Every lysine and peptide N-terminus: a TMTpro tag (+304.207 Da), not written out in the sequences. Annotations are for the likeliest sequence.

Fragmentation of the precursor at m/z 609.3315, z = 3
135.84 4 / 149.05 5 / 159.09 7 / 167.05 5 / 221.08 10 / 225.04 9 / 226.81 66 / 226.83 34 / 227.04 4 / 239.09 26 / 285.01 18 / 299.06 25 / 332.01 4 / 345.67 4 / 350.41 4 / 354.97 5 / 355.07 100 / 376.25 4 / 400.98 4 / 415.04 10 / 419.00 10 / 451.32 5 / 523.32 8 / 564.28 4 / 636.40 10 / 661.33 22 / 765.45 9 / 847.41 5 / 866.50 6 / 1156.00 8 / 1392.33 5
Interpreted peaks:
ion	m/z
y4	564.28
y5 +P	661.33
y6 +W	847.41
b1 +A	376.25
b2 +F	523.32
b3 +L	636.40
b4 +E	765.45
b5 +T	866.50
W immonium	159.09
Top candidate: AFLETLWPEYPR
How sure: confident
Modified residues: only the fixed ones; Elemental formula: C82[13C]7H129N17[15N]2O22; Mass error: -0.5 ppm; Explained intensity: 17%; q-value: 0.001; From protein: DUF2520 domain-containing protein (B9G79_01715, A0A1Z3N4H2); Species: Bdellovibrio bacteriovorus; Neutral mass: 1824.973 Da; Order not fixed by the main ion series: E9-R12

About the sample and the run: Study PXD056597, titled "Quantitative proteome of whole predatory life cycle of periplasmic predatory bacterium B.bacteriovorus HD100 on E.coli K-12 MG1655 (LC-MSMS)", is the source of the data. Organism: Bdellovibrio bacteriovorus HD100. The sample: strain: HD100 and K-12 MG1655; material: cell pellet; genotype: wild type; medium: Ca/HEPES buffer. Cleaved with trypsin. Measured on Orbitrap Fusion Lumos.